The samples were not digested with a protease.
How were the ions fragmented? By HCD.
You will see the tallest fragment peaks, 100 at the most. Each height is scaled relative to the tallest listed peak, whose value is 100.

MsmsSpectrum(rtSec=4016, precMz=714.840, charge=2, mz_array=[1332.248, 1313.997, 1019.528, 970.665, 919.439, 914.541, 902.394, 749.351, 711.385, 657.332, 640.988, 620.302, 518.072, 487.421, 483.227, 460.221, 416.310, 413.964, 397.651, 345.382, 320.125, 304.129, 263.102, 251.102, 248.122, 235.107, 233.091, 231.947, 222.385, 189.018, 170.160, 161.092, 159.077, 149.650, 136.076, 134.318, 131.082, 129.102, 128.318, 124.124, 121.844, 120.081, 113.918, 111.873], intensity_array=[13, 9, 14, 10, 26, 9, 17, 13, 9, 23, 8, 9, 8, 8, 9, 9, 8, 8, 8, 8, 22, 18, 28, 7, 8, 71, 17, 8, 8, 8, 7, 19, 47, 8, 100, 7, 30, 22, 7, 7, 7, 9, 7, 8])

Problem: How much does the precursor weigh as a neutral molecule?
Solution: Subtract 1.00728 from the m/z and multiply the result by 2: 1427.665 Da.

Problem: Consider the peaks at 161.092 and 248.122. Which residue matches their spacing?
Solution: A gap of 87.030 fits serine (S), residue mass 87.032.

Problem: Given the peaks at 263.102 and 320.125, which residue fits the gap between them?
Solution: It works out to 57.023, which fits glycine (G) (residue mass 57.021).

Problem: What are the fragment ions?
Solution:
y2	161.092
y3	248.122
y13^2	657.332
b2	263.102
b3	320.125
b6	620.302
b9	919.439
b9^2	460.221
b9-17	902.394
a2	235.107
int SA-28	131.082
int SA	159.077
int YS-18	233.091
int YS	251.102
Imm-F	120.081
Imm-Y	136.076

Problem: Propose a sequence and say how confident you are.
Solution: DFGAKTQNGVYSAA, very high, 99%

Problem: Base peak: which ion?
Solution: Ion: Imm-Y. m/z: 136.076. Corresponds to the immonium ion of tyrosine.